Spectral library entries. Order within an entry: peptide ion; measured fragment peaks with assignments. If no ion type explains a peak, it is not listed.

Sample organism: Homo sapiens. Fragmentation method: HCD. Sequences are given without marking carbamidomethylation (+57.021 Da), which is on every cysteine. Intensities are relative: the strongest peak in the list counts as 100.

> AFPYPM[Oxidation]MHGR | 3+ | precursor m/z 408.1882
[110.072, 5] [immonium H]
[120.081, 95] [immonium F]
[136.076, 15] [immonium Y]
[175.120, 6] [y1]
[191.118, 74] [a2]
[219.113, 12] [b2]
[232.140, 7] [y2]
[233.128, 90] [int PY-CO]
[245.095, 8] [int PM[Oxidation]]
[261.123, 20] [int PY]
[292.142, 2] [y5-CH4SO²⁺]
[324.142, 5] [y5²⁺]
[335.486, 16] [y8³⁺]
[340.669, 43] [y6-CH4SO²⁺]
[364.158, 2] [y6-NH3²⁺]
[369.201, 11] [y3]
[372.668, 100] [y6²⁺]
[376.136, 1] [int PM[Oxidation]M]
[422.200, 7] [y7-CH4SO²⁺]
[454.199, 16] [y7²⁺]
[500.240, 24] [y4]
[502.724, 7] [y8²⁺]
[583.277, 13] [y5-CH4SO]
[647.275, 10] [y5]
[680.329, 64] [y6-CH4SO]
[744.328, 58] [y6]
[843.396, 4] [y7-CH4SO]
[907.392, 3] [y7]
Posterior probability: 98%

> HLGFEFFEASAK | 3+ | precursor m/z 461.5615
[110.071, 9] [immonium H]
[120.081, 100] [immonium F]
[129.102, 7] [y1-H2O]
[130.086, 5] [y1-NH3]
[147.112, 8] [y1]
[159.076, 1] [int AS]
[200.139, 2] [y2-H2O]
[218.149, 8] [y2]
[223.154, 8] [a2]
[249.122, 6] [int FE-CO]
[251.149, 21] [b2]
[267.148, 5] [int FF-CO]
[270.108, 3] [int EAS-H2O]
[277.117, 8] [int FE]
[287.171, 2] [y3-H2O]
[288.119, 1] [int EAS]
[290.160, 8] [b3-H2O]
[295.141, 3] [int FF]
[305.181, 12] [y3]
[308.171, 5] [b3]
[326.667, 2] [y6²⁺]
[348.155, 2] [int FEA]
[358.207, 5] [y4-H2O]
[376.217, 22] [y4]
[427.244, 8] [a4]
[437.224, 1] [b4-H2O]
[455.238, 16] [b4]
[487.249, 10] [y5-H2O]
[505.260, 25] [y5]
[556.286, 5] [a5]
[566.271, 4] [b5-H2O]
[584.281, 28] [b5]
[634.315, 1] [y6-H2O]
[652.327, 23] [y6]
[703.354, 5] [a6]
[713.337, 3] [b6-H2O]
[731.348, 12] [b6]
[799.394, 4] [y7]
Posterior probability: 99%

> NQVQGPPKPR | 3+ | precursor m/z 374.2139
[175.120, 5] [y1]
[226.084, 11] [b2-NH3]
[243.110, 15] [b2]
[249.165, 9] [y4²⁺]
[272.173, 35] [y2]
[297.691, 26] [y5²⁺]
[326.203, 57] [y6²⁺]
[381.720, 100] [y7-NH3²⁺]
[390.233, 50] [y7²⁺]
[400.269, 5] [y3]
[439.768, 33] [y8²⁺]
[495.283, 16] [y9-NH3²⁺]
[497.324, 47] [y4]
[594.379, 19] [y5]
[651.397, 42] [y6]
[779.463, 8] [y7]
Posterior probability: 99%

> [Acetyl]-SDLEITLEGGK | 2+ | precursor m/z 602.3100
[129.102, 14] [y1-H2O]
[130.086, 3] [y1-NH3]
[147.112, 9] [y1]
[187.144, 3] [int IT-CO]
[197.129, 3] [int IT-H2O]
[201.123, 24] [int DL-CO]
[204.133, 8] [y2]
[215.140, 14] [int IT]
[227.066, 33] [b2-H2O]
[229.118, 10] [int DL]
[243.132, 19] [int LE]
[245.076, 7] [b2]
[261.155, 48] [y3]
[326.171, 4] [int EIT-H2O]
[330.164, 23] [a3]
[344.179, 6] [int EIT]
[358.160, 56] [b3]
[372.187, 17] [y4-H2O]
[390.198, 30] [y4]
[401.202, 2] [int TLEG]
[457.263, 2] [int LEIT]
[469.192, 7] [b4-H2O]
[487.203, 27] [b4]
[503.282, 29] [y5]
[600.284, 3] [b5]
[604.328, 79] [y6]
[683.323, 9] [b6-H2O]
[699.400, 3] [y7-H2O]
[717.412, 100] [y7]
[828.443, 15] [y8-H2O]
[846.454, 86] [y8]
[959.538, 10] [y9]
Posterior probability: 99%

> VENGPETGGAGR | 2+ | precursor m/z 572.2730
[102.056, 10] [immonium E]
[155.083, 5] [int GP]
[158.093, 4] [y1-NH3]
[172.073, 5] [int NG]
[175.120, 24] [y1]
[201.125, 94] [a2]
[226.083, 14] [int EN-H2O]
[227.104, 10] [int PE]
[229.120, 72] [b2]
[232.142, 10] [y2]
[244.094, 6] [int EN]
[269.126, 4] [int NGP]
[284.126, 6] [int GPE]
[301.116, 5] [int ENG]
[328.151, 3] [int PET]
[343.163, 10] [b3]
[360.201, 16] [y4]
[363.682, 23] [y8-H2O²⁺]
[372.687, 64] [y8²⁺]
[392.192, 6] [y9-H2O²⁺]
[400.185, 5] [b4]
[401.198, 13] [y9²⁺]
[417.222, 79] [y5]
[449.215, 4] [y10-H2O²⁺]
[458.220, 5] [y10²⁺]
[513.736, 4] [y11-H2O²⁺]
[518.271, 87] [y6]
[629.303, 13] [y7-H2O]
[647.312, 29] [y7]
[744.367, 93] [y8]
[801.389, 82] [y9]
[897.422, 4] [y10-H2O]
[898.405, 33] [y10-NH3]
[915.433, 100] [y10]
[1026.461, 4] [y11-H2O]
[1027.448, 19] [y11-NH3]
[1044.474, 14] [y11]
Posterior probability: 99%